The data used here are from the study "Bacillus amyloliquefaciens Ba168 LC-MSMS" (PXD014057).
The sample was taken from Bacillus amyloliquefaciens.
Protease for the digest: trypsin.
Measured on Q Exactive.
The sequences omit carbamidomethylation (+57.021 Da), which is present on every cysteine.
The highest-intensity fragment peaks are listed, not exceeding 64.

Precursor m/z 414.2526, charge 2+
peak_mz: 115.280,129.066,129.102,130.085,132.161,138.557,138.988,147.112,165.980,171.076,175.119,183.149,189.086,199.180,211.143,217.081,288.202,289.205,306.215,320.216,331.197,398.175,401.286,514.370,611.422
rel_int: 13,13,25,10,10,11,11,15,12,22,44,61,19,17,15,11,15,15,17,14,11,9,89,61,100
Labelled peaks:
y1 175.119
y2 288.202
y3 401.286
y4 514.370
y5 611.422
y5²⁺ 306.215
b2 217.081
a2 189.086
int PI-CO 183.149
int PI 211.143
Rank 1: TDPILIR
Confidence: 99%
Competing matches: none
Modified residues: none
Chemical formula: C37H66N10O11
Precursor error: -0.7 ppm
Matched intensity: 68%
Bonds covered: 5 of 6
Observed mass: 826.491 Da
Stretches of unproven order: T1-D2